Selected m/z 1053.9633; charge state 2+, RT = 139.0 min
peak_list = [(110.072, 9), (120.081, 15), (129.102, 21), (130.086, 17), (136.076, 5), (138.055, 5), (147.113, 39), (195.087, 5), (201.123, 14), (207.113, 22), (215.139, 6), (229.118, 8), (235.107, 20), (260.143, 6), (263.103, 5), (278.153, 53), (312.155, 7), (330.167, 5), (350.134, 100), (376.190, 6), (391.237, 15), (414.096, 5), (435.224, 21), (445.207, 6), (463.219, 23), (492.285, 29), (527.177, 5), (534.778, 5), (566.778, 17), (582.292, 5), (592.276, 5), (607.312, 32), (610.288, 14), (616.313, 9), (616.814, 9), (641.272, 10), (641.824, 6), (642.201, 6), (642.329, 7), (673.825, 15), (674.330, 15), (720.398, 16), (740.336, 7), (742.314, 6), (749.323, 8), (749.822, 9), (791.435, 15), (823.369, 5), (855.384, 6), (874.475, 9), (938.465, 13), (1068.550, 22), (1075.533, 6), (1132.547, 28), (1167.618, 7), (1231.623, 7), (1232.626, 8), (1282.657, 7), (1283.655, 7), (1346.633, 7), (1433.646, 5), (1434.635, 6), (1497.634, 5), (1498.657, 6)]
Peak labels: y1 = 147.113, y2 = 278.153, y3 = 391.237, y4 = 492.285, y5 = 607.312, y6 = 720.398, y7 = 791.435, y8 = 938.465, y9 = 1075.533, y10 = 1132.547, y10++ = 566.778, y11 = 1231.623, y11++ = 616.313, y12 = 1346.633, y12++ = 673.825, y13 = 1497.634, y13++ = 749.323, b2 = 235.107, b3 = 350.134, b4 = 463.219, b5 = 610.288, y1-H2O = 129.102, y1-NH3 = 130.086, y2-H2O = 260.143, y8-CH4SO = 874.475, y10-CH4SO = 1068.550, y10-CH4SO++ = 534.778, y11-CH4SO = 1167.618, y12-CH4SO++ = 641.824, y13-CH4SO = 1433.646, b4-H2O = 445.207, b5-H2O = 592.276, a2 = 207.113, a4 = 435.224, a5 = 582.292, int GH = 195.087, int DI-CO = 201.123, int TL = 215.139, int DI = 229.118, int FD = 263.103, int LDT-H2O = 312.155, int LDT = 330.167, int FDI = 376.190, int FC[Trioxidation]D = 414.096, int DIFC[Trioxidation] = 527.177, imm. H = 110.072, imm. F = 120.081, y11++ M+1 = 616.814, y12-CH4SO++ M+1 = 642.329, y12++ M+1 = 674.330, y13++ M+1 = 749.822, y11 M+1 = 1232.626
Call: SFDIFC[Trioxidation]DVGHM[Oxidation]ALDTLMK
Probability: 90%
Formula: C90H139N21O31S3
Calculated monoisotopic mass: 2105.9108 Da
Precursor error: +0.6 ppm
Explained intensity: 91%
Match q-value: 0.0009
Protein match: Cytochrome P450 4B1 (Cyp4b1, Q64462)
Position in protein: 177-194
Taxon: Mus musculus
Stretches of unproven order: S1-F2

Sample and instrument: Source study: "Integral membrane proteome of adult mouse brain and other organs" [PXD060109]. The sample originates from Mus musculus. Conditions of this sample: genotype: wild type; material: kidney; extract: integral membrane fraction (carbonate-extracted); time: adult. The peptides come from proteins digested with trypsin.